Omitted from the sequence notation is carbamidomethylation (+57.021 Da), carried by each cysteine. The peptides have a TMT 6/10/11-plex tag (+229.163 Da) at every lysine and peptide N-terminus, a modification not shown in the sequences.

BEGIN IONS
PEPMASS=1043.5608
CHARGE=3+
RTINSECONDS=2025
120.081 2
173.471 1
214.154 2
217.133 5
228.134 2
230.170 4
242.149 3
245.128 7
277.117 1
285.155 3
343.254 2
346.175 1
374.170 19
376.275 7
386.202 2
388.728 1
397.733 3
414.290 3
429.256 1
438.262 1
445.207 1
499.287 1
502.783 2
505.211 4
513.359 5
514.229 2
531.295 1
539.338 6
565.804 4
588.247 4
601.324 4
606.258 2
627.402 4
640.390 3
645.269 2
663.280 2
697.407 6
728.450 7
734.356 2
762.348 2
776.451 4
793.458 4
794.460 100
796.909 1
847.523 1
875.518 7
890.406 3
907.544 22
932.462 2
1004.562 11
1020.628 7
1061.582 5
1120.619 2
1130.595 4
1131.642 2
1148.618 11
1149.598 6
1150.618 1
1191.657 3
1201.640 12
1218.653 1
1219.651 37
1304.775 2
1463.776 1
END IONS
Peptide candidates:
- LAVNTFEGSAPFEMTGVQIIPGTYK: very strong, 99%
Modifications: only the fixed ones | Calculated mass: 3127.6670 Da | Mass error: -2.0 ppm | Matched intensity: 87% | Backbone bonds with an ion: 19 of 24 | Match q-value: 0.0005 | Taxon: Chaetomium thermophilum | Measured neutral mass: 3127.661 Da
Explained peaks:
y5	794.460
b10	1219.651
y6	907.544
int(PFE)	374.170
b10-H2O	1201.640
b9	1148.618
b7	1004.562
y7	1020.628
y1	376.275
b6	875.518
int(PF)	245.128
b5	728.450
y4	697.407
y2	539.338
b3	513.359
int(PF-CO)	217.133
b8	1061.582
intact tag	230.170
b4	627.402
int(PFEM)	505.211
b9-H2O	1130.595
y5-H2O	776.451
y5++	397.733
y3	640.390
b2	414.290
a10	1191.657
int(AVN)	285.155
int(QI)	242.149
int(PFEMTG)	663.280
F immonium	120.081
int(PFEMT)	606.258
int(VQ)	228.134
a9	1120.619
int(QI-CO)	214.154
b1	343.254
int(AVNT)	386.202
y10	1304.775
int(APFE)	445.207
int(FE)	277.117
a6	847.523
b12	1463.776
y5-H2O++	388.728

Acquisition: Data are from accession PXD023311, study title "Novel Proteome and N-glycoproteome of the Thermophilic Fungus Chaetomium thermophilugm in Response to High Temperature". Species of origin: Thermochaetoides thermophila. The proteins underwent trypsin digestion. The instrument was Q Exactive Plus, and the fragmentation method was HCD.